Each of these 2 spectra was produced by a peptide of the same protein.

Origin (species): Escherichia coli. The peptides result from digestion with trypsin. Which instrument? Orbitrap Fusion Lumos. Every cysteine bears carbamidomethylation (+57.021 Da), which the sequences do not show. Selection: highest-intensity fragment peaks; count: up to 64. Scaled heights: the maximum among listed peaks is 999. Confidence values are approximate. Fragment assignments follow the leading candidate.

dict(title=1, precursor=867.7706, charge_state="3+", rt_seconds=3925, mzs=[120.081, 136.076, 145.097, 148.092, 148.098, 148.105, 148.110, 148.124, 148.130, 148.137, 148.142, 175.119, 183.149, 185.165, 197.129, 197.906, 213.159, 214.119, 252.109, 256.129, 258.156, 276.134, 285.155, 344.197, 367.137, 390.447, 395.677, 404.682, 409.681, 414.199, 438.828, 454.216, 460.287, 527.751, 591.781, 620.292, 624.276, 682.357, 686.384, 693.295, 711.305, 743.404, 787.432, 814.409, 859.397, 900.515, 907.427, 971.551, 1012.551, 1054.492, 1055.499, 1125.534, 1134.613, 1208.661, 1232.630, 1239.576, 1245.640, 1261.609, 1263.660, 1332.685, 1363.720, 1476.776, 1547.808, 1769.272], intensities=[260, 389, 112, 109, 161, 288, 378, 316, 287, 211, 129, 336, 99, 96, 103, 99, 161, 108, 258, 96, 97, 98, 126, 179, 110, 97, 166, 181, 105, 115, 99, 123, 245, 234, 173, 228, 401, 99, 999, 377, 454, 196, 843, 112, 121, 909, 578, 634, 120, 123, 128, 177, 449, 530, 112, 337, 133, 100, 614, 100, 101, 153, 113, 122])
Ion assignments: y1 +R at 175.119 | y4 +IAT at 460.287 | y6 +PE at 686.384 | y7 +T at 787.432 | y8 +I at 900.515 | y9 +A at 971.551 | y10 +Y at 1134.613 | y11 +E at 1263.660 | y14 +GGV at 1476.776 | y15 +A at 1547.808 | b2 +NH at 252.109 | b3 +D at 367.137 | b6 +TGV at 624.276 | b7 +S at 711.305 | b8^2+ +P at 404.682 | b9 +V at 907.427 | b9^2+ at 454.216 | b10 +F at 1054.492 | b10^2+ at 527.751 | b11 +A at 1125.534 | b12^2+ +G at 591.781 | b13 +G at 1239.576 | b13^2+ at 620.292 | y2-18 at 258.156 | y11-18 at 1245.640 | b7-18 at 693.295 | b8-18^2+ at 395.677 | int. PV at 197.129 | int. GGV at 214.119 | int. FAG at 276.134 | int. AGGV at 285.155 | int. PVF at 344.197 | immonium F at 120.081 | immonium Y at 136.076 | b10 iso1 at 1055.499
Hits:
#1 NHDTGVSPVFAGGVEYAITPEIATR | 99%

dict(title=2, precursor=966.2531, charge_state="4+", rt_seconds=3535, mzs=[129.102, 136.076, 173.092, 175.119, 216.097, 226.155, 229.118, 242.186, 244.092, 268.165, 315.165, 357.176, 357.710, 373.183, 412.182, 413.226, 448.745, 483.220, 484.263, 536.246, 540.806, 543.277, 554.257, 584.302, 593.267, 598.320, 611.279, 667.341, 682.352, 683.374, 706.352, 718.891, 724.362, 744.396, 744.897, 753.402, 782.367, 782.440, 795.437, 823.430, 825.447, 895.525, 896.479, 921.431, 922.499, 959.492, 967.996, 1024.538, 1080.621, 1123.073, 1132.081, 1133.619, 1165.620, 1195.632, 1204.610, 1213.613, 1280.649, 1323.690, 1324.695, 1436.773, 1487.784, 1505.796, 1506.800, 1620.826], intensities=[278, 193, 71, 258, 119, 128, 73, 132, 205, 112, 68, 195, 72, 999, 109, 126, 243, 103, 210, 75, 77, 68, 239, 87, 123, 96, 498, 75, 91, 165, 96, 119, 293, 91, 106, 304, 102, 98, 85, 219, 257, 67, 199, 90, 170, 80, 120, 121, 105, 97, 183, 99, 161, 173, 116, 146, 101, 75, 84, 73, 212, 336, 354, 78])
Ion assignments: y1 +R at 175.119 | y4 +YTD at 554.257 | y5 +G at 611.279 | y6 +L at 724.362 | y7 +V at 823.430 | y8 +V at 922.499 | y11 +GSV at 1165.620 | y12 +D at 1280.649 | y14 +PK at 1505.796 | y14^2+ at 753.402 | y15 +D at 1620.826 | y18^2+ +SNL at 967.996 | y19^2+ +L at 1024.538 | y21^2+ +SQ at 1132.081 | y22^2+ +Y at 1213.613 | b2 +AT at 173.092 | b8 at 825.447 | b8^2+ at 413.226 | b9 +A at 896.479 | b9^2+ at 448.745 | b10^2+ +A at 484.263 | b11^2+ +L at 540.806 | b12 +D at 1195.632 | b12^2+ at 598.320 | b13 +Q at 1323.690 | b14 +L at 1436.773 | b14^2+ at 718.891 | y3-18 at 373.183 | y4-18 at 536.246 | y5-18 at 593.267 | y6-18 at 706.352 | y14-18 at 1487.784 | y14-18^2+ at 744.396 | y21-18^2+ at 1123.073 | y22-18^2+ at 1204.610 | b3-18 at 268.165 | int. SQ at 216.097 | int. KP at 226.155 | int. LD at 229.118 | int. LK at 242.186 | int. DQ at 244.092 | int. LSN at 315.165 | int. LDQ at 357.176 | int. PEGQ at 412.182 | int. PEGQA at 483.220 | int. PKDGSV at 584.302 | immonium Y at 136.076 | y14-18^2+ iso1 at 744.897 | b13 iso1 at 1324.695 | y14 iso1 at 1506.800
Hits:
#1 ATLKPEGQAALDQLYSQLSNLDPKDGSVVVLGYTDR | 99%

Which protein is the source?
Outer membrane protein A (ompA, P0A911).

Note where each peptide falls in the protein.
NHDTGVSPVFAGGVEYAITPEIATR (135-159), ATLKPEGQAALDQLYSQLSNLDPKDGSVVVLGYTDR (228-263).

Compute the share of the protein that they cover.
The coverage comes to 61 of 346 residues, or 18%.